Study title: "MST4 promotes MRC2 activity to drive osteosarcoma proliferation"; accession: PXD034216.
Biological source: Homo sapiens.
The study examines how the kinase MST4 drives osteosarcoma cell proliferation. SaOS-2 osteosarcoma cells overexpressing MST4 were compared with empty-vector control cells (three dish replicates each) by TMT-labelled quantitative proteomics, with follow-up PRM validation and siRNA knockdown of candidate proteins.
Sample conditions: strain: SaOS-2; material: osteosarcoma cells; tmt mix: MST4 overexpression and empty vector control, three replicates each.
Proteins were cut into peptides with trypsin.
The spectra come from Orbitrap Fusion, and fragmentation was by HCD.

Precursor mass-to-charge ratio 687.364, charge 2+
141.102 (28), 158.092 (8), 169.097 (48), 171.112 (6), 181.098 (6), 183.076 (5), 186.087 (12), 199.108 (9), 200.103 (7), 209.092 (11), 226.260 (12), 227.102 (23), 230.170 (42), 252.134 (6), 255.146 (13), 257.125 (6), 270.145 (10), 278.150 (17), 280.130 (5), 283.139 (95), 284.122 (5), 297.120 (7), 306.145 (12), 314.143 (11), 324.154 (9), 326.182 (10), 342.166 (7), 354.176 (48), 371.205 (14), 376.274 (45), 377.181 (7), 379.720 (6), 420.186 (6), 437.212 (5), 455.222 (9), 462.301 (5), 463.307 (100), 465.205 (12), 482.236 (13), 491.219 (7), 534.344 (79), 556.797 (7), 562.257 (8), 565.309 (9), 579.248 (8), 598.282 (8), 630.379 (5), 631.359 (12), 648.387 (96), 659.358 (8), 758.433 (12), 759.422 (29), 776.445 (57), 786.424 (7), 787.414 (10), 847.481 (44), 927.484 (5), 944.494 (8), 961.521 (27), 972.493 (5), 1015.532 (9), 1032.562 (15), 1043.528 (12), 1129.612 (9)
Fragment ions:
* 141.102 = internal PA-28
* 158.092 = internal AN-28
* 169.097 = internal PA
* 171.112 = internal TP-28
* 181.098 = internal TP-18
* 186.087 = internal AN
* 199.108 = internal TP
* 200.103 = internal AQ
* 227.102 = b2-18
* 230.170 = whole tag
* 252.134 = internal TPA-18
* 257.125 = internal ANA
* 270.145 = internal TPA
* 283.139 = internal PAN
* 314.143 = internal NAQ
* 324.154 = b3-18
* 342.166 = b3
* 354.176 = internal PANA
* 376.274 = y1
* 379.720 = y5-18^2+
* 463.307 = y2
* 482.236 = internal PANAQ
* 534.344 = y3
* 556.797 = y9-17^2+
* 565.309 = y9^2+
* 598.282 = b6
* 630.379 = y4-18
* 631.359 = y4-17
* 648.387 = y4
* 758.433 = y5-18
* 759.422 = y5-17
* 776.445 = y5
* 847.481 = y6
* 944.494 = y7-17
* 961.521 = y7
* 1015.532 = y8-17
* 1032.562 = y8
* 1129.612 = y9
Candidate peptides:
  [+42.0106]-TTPANAQNASK[+229.1629] | secure, 99%
Mods: acetylation on the N-terminus and a TMT 6/10/11-plex tag on K11 | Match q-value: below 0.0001 | Measured neutral mass: 1372.713 Da | Order taken from the database: T1-T2